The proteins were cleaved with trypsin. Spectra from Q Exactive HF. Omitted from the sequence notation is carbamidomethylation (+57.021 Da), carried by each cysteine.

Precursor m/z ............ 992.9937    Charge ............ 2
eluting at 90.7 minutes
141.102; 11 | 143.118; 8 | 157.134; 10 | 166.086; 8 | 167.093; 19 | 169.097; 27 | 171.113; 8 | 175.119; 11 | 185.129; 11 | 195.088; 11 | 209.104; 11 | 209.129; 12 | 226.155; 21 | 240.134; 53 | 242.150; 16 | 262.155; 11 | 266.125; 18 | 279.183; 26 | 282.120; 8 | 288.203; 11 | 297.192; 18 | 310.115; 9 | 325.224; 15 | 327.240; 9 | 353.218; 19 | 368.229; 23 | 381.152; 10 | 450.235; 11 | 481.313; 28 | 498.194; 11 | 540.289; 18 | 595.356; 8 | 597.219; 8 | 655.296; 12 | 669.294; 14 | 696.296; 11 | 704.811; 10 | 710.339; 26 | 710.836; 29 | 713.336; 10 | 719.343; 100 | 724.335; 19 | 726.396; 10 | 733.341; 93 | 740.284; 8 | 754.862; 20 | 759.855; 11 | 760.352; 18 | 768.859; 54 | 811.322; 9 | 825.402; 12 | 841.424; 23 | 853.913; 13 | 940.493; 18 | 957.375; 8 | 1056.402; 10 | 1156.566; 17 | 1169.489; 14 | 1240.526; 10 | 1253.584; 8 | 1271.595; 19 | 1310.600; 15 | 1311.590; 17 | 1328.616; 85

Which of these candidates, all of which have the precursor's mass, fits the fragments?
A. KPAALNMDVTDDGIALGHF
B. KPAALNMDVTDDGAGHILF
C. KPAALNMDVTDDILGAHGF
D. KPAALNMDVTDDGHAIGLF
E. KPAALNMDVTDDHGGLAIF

D, that is, KPAALNMDVTDDGHAIGLF.

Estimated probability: 98%
Fragment annotation:
141.102 int(PA-CO)
143.118 int(IG-CO)
157.134 int(AL-CO)
166.086 y1
167.093 int(GH-CO)
169.097 int(PA)
171.113 int(IG)
185.129 int(AL)
195.088 int(GH)
209.104 int(HA)
209.129 b2-NH3
226.155 b2
240.134 int(PAA)
242.150 int(AIG)
266.125 int(GHA)
279.183 b3-H2O
297.192 b3
310.115 int(DGH)
353.218 int(PAAL)
368.229 b4
381.152 int(DGHA)
481.313 b5
595.356 b6
724.335 b14-H2O++
726.396 b7
733.341 b14++
759.855 b15-H2O++
760.352 b15-NH3++
768.859 b15++
825.402 b16++
841.424 b8
853.913 b17++
940.493 b9
1156.566 b11
1253.584 b12-H2O
1271.595 b12
1310.600 b13-H2O
1311.590 b13-NH3
1328.616 b13